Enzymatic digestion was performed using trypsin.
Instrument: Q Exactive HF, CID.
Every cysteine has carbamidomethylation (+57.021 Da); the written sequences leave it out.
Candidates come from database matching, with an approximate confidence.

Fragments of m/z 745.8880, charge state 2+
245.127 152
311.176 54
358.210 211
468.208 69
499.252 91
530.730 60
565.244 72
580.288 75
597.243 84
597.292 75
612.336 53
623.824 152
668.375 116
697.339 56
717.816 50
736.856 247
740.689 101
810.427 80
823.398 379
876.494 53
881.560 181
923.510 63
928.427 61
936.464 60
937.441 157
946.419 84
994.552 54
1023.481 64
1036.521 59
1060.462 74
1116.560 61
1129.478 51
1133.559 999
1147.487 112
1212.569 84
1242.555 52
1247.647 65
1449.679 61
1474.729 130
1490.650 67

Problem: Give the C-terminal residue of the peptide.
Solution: R, that is, arginine.

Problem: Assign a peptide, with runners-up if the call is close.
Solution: PFLPVNPEYSATR
Chance of being right: 0.99

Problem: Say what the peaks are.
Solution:
ion	m/z
y5	597.292
y7	823.398
y8	937.441
y9	1036.521
y10	1133.559
y11^2	623.824
b2	245.127
b3	358.210
b6	668.375

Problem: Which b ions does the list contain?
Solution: b2, b3 and b6.

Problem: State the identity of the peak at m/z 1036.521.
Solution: m/z 1036.521 = y9; the last 9 residues (VNPEYSATR), charge 1+.

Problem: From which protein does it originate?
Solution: ARF GTPase-activating protein GIT1 (Git1, Q68FF6), residues 322 to 334.